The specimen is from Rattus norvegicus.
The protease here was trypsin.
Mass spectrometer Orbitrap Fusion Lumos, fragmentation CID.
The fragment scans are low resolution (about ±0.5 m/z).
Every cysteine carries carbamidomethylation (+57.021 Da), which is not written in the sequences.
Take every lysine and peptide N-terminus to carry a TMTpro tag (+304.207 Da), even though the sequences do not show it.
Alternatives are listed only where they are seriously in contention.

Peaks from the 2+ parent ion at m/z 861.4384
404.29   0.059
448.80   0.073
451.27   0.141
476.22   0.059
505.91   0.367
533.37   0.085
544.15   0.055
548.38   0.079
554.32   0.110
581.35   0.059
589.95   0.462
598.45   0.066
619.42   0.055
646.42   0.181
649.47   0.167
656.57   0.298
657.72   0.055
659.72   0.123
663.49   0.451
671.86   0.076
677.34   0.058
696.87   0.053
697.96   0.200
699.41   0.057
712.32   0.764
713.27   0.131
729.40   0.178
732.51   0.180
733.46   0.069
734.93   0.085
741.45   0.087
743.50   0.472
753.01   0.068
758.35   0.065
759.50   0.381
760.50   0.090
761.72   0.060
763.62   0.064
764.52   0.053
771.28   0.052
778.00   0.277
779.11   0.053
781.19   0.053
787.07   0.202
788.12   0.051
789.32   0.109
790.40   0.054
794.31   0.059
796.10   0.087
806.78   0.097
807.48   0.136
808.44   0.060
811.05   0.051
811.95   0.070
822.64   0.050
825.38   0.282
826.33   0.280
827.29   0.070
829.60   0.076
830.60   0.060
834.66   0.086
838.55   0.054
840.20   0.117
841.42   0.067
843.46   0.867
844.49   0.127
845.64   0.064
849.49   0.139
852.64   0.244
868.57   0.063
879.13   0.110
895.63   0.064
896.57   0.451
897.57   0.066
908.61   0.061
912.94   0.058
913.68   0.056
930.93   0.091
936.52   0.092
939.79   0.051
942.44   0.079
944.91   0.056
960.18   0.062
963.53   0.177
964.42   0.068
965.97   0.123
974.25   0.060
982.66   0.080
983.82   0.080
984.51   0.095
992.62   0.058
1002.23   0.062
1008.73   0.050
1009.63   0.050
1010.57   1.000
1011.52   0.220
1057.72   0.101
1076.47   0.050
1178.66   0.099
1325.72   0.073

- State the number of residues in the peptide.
  The peptide has 12 residues.

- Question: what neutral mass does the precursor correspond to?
  Computed: 1720.862 Da. Method: (m/z − 1.00728) × 2.

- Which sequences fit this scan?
  VELLHNPAFCSM - 99%

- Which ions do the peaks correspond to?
  - 404.29: b1
- 505.91: b6++
- 533.37: b2
- 544.15: y4
- 554.32: b7++
- 589.95: b8++
- 646.42: b3
- 659.72: y11++
- 663.49: b9++
- 712.32: y6
- 713.27: y6 M+1
- 741.45: b4-H2O
- 743.50: b10++
- 759.50: b4
- 760.50: b4 M+1
- 787.07: b11++
- 826.33: y7
- 827.29: y7 M+1
- 852.64: prec-H2O++
- 868.57: a5
- 896.57: b5
- 897.57: b5 M+1
- 963.53: y8
- 964.42: y8 M+1
- 982.66: a6
- 992.62: b6-H2O
- 1010.57: b6
- 1011.52: b6 M+1
- 1076.47: y9
- 1178.66: b8
- 1325.72: b9

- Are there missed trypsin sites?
  It has none.

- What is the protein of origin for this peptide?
  Complement C3 (C3, P01026), residues 864 to 875.

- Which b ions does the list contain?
  b1, b2, b3, b4, b5, b6, b7, b8, b9, b10 and b11.